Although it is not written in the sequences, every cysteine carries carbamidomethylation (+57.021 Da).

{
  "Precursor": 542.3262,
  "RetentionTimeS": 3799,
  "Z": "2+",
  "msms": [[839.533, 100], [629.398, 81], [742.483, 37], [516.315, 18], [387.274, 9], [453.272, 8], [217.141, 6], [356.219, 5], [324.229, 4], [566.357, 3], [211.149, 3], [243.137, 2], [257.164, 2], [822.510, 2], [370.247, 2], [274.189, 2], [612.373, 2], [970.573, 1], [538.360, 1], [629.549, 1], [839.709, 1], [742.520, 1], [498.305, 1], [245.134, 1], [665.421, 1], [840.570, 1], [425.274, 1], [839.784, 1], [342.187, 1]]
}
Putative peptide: IMPLIIEVR
Confidence: 80%
Alternative assignments: IMPLIEIVR (confidence 10%)
The peaks leave doubt about the order of one residue pair.
Neutral mass: 1082.638 Da
Interpreted peaks (first sequence): 274.189 y2, 516.315 y4, 629.398 y5, 742.483 y6, 839.533 y7, 970.573 y8, 245.134 b2, 342.187 b3, 257.164 y2-NH3, 498.305 y4-H2O, 612.373 y5-NH3, 822.510 y7-NH3, 217.141 a2, 324.229 int. PLI, 356.219 int. IIE, 566.357 int. PLIIE, 665.421 int. PLIIEV

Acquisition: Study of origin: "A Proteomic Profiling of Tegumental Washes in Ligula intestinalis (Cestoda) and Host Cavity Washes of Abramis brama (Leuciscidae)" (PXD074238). Experimental condition: extract: PBS wash with protease inhibitors. Digestion of the proteins employed trypsin. These spectra were measured on timsTOF Pro.